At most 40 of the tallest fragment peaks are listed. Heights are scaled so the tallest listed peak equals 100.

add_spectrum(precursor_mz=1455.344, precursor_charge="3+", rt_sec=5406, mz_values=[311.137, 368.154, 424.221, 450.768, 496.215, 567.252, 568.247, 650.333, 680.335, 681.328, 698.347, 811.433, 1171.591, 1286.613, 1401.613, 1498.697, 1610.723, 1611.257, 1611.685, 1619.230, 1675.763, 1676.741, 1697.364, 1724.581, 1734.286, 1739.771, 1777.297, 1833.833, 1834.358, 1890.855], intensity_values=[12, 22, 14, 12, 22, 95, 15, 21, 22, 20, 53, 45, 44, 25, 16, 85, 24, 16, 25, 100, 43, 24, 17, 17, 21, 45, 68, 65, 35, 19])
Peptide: EQQQALLSDLPPELEEMDFNHASLEPDDTSFSVSSLSEK via the M+1 peak 0.50; alternatively EQQQALLSDLPPELEEMDFN[+0.9840]HASLEPDDTSFSVSSLSEK 0.10
Either deamidation, or the instrument picked a heavier isotope.
Peak identities for the leading candidate:
ion	m/z
b3-H2O	368.154
b4-H2O	496.215
b5-H2O	567.252
b5-NH3	568.247
y6	650.333
b6-H2O	680.335
b6-NH3	681.328
b6	698.347
b7	811.433
y11	1171.591
y12	1286.613
y14	1498.697
y15-NH3	1610.723
y29²⁺	1619.230
y30²⁺	1675.763

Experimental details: Source species: Homo sapiens. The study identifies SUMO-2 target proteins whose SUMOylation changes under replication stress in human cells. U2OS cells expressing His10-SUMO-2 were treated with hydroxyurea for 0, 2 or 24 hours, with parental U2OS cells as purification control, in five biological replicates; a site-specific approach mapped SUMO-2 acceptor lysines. Sample conditions: strain: U2OS; treatment: hydroxyurea; time: 24 h; extract: His10-SUMO-2 conjugate purification (denaturing). For digestion, trypsin was used. Ions fragmented via HCD.